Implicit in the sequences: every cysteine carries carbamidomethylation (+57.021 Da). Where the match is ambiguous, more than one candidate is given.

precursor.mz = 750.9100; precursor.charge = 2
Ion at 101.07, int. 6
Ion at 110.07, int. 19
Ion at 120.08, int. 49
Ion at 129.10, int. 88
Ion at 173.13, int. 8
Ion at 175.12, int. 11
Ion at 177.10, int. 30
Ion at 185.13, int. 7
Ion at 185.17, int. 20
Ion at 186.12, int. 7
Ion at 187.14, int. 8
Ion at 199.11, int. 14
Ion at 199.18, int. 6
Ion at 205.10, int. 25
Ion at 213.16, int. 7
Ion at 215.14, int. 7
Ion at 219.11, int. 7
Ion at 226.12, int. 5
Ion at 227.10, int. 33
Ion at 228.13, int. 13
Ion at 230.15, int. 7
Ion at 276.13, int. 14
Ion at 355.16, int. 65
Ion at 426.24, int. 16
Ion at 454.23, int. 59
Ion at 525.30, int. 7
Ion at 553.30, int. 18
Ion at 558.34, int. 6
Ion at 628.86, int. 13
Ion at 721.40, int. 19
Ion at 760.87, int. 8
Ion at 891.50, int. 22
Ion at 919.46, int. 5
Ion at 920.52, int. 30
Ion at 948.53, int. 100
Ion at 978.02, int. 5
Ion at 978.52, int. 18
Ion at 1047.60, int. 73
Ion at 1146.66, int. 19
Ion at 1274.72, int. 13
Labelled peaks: 101.07 imm(Q) | 175.12 y1 | 185.17 int. VL-CO | 199.11 a2 | 213.16 int. VL | 227.10 b2 | 228.13 int. QV | 355.16 b3 | 426.24 a4 | 454.23 b4 | 525.30 a5 | 553.30 b5 | 558.34 y5 | 721.40 y6 | 891.50 y8 | 948.53 y9 | 1047.60 y10 | 1146.66 y11 | 1274.72 y12
Rank 1: PEQVVGGIYGVLNR
Match confidence: 0.99
PTMs: none
Theoretical neutral mass: 1499.8096 Da
Share of listed intensity explained: 59%
Bond coverage: 8 of 13
Protein match: Elongation factor 2 (EEF2, P13639)
Protein's organism: Homo sapiens
Neutral mass: 1499.805 Da
Residues whose order the peaks leave open: P1-E2, G7-I8, G10-N13

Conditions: The biological material was derived from Homo sapiens. Recorded for this sample: strain: K562; material: cytoplasmic fraction; extract: total protein; method: nanoLC-MS/MS Q Exactive Plus, data-dependent; fraction: unfractionated. Fragmentation = HCD.